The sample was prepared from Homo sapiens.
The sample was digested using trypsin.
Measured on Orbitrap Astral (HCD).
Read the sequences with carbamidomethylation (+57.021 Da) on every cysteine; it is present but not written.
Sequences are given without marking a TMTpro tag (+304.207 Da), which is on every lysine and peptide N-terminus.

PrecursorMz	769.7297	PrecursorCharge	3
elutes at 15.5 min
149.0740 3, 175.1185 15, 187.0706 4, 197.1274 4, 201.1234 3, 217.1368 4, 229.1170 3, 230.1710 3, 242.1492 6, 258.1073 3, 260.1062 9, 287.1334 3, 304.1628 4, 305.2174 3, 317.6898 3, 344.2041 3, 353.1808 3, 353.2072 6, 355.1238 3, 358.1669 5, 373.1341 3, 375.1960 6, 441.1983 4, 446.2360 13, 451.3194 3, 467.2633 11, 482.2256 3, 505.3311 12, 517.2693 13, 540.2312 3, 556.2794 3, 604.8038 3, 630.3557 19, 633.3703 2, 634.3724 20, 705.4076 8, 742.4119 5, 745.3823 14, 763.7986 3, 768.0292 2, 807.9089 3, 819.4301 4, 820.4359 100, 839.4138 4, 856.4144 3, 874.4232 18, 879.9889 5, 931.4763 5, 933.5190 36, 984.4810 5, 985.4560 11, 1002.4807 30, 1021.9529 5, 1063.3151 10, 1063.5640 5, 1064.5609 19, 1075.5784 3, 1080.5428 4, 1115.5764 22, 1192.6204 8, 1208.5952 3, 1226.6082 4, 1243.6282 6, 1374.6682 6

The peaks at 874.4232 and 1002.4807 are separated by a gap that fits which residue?
Delta = 128.0575; match: glutamine (Q) (residue mass 128.0586).

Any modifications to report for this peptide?
No, there is none to report.

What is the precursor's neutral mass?
2306.167 Da, the result of (m/z minus 1.00728) times 3.

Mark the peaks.
175.1185 [y1] | 187.0706 [internal AD] | 201.1234 [internal DL-CO] | 229.1170 [internal DL] | 242.1492 [internal QL] | 258.1073 [internal QE] | 260.1062 [internal MQ] | 287.1334 [y2-NH3] | 304.1628 [y2] | 355.1238 [internal QED-H2O] | 358.1669 [y3-NH3] | 373.1341 [internal QED] | 375.1960 [y3] | 446.2360 [y4] | 505.3311 [b2] | 517.2693 [y5] | 630.3557 [y6] | 634.3724 [b3] | 705.4076 [b4] | 745.3823 [y7] | 820.4359 [b5] | 856.4144 [y8-H2O] | 874.4232 [y8] | 933.5190 [b6] | 984.4810 [y9-H2O] | 985.4560 [y9-NH3] | 1002.4807 [y9] | 1064.5609 [b7] | 1115.5764 [y10] | 1192.6204 [b8] | 1226.6082 [y11-NH3] | 1243.6282 [y11] | 1374.6682 [y12]

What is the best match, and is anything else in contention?
SLEADLMQLQEDLAAAER
Estimated confidence: 0.99
Not ruled out: none

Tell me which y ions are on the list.
y1, y2, y3, y4, y5, y6, y7, y8, y9, y10, y11 and y12.

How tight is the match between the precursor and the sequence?
Referenced to the computed m/z of 769.7322, the error is -3.3 ppm.

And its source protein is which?
Myosin-11 (MYH11, P35749), residues 1684 to 1701.

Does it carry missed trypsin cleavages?
Zero.